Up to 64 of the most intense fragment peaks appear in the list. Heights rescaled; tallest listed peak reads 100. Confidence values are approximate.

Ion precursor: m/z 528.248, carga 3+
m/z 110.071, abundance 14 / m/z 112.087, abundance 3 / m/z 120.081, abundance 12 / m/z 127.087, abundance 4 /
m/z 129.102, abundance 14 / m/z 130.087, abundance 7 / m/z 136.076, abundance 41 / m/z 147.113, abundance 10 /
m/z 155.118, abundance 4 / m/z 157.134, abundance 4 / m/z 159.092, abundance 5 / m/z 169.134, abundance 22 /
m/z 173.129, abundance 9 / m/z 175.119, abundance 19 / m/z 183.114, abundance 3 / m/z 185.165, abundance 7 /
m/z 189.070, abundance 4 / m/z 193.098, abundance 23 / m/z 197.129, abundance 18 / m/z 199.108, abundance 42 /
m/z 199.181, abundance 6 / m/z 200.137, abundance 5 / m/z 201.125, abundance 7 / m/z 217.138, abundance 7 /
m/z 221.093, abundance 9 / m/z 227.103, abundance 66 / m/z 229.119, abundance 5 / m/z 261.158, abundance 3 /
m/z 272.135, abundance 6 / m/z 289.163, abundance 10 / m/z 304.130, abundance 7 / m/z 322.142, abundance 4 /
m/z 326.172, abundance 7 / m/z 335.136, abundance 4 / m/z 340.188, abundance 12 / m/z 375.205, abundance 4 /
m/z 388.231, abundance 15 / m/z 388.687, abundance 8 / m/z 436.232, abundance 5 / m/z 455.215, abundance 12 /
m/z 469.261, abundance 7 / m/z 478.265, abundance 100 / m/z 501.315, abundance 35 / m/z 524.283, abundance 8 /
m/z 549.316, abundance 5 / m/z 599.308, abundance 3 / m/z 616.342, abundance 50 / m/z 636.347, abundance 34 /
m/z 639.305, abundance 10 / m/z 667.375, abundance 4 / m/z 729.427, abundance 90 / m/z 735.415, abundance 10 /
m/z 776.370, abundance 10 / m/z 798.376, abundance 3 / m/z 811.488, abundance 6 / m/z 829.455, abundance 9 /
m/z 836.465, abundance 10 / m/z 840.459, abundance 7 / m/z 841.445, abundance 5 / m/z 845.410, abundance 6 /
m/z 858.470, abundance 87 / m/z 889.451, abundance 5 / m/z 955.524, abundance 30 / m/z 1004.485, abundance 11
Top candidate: MGYNIDIHDYSVR (probable)
Elemental formula: C69H103N19O22S
Calculated mass: 1581.7246 Da
Explained intensity: 14%
Bond coverage: 7 of 12
Order taken from the database: M1-G2, Y3-I5, Y10-V12
Fragment ions: 136.076 imm. Y; 175.119 y1; 110.071 imm. H; 1004.485 y8; 776.370 y6; 639.305 y5; 524.283 y4; 388.687 y6^2; 889.451 y7; 436.232 y7-18^2; 189.070 b2; 112.087 imm. R-17
Looks chimeric with: VPELDLVNR, charge 2, m/z 527.80; its peaks: 197.129 b2; 289.163 y2; 326.172 b3; 388.231 y3; 501.315 y4; 616.342 y5; 729.427 y6; 858.470 y7; 955.524 y8

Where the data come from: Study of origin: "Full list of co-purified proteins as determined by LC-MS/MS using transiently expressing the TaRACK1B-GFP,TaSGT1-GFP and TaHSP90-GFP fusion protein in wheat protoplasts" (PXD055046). Derived from Triticum aestivum. Sample conditions: material: protoplasts; genotype: transient expression of TaSGT1-GFP; treatment: bait TaSGT1-GFP; time: 16 h after transfection; extract: immunoprecipitation eluate. Digestion protease: trypsin. The fragments were produced by HCD.